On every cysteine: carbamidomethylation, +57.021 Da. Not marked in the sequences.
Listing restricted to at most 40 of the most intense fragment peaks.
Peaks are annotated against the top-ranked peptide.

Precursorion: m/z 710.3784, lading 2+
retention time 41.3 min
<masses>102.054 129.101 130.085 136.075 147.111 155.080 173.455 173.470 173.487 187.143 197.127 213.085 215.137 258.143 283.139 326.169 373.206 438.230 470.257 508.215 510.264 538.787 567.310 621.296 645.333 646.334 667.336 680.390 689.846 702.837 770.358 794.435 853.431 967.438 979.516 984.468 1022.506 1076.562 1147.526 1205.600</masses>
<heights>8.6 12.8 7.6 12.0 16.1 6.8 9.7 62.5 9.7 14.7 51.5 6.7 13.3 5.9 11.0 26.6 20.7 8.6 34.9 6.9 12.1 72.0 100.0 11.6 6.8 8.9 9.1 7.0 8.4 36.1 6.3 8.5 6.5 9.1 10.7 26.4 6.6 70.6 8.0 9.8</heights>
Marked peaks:
147.11 y1 +K
373.21 y3 +PE
470.26 y4 +P
567.31 y5 +P
680.39 y6 +L
794.44 y7 +N
979.52 y9 +GQ
1076.56 y10 +P
538.79 y10++
1205.60 y11 +E
215.14 b2 +LT
853.43 b8
129.10 y1-H2O
130.09 y1-NH3
258.14 y2-H2O
197.13 b2-H2O
326.17 b3-H2O
187.14 a2
155.08 int PG
283.14 int PGQ
510.26 int PGQNL
102.05 immonium E
Peptide candidates:
* LTEPGQNLPPPEK [confident]
PTMs: none | Chemical formula: C63H102N16O21 | Share of listed intensity explained: 68% | Bonds covered: 9 of 12 | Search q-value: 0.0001 | Protein: Protein ERGIC-53 (H4Q32_019658, A0ABQ8LMD2) | Residues: 275-287 | Taxon: Labeo rohita | Precursor neutral mass: 1418.742 Da

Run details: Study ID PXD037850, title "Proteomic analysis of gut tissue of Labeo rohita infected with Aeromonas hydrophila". Source species: Labeo rohita. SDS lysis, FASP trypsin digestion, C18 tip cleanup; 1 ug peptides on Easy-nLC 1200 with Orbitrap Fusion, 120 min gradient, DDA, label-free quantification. Experimental condition: material: intestine tissue; treatment: vehicle (PBS injection); time: 48 hours post infection. The digestion used trypsin. The measurements used Orbitrap Fusion as the mass spectrometer and HCD for fragmentation.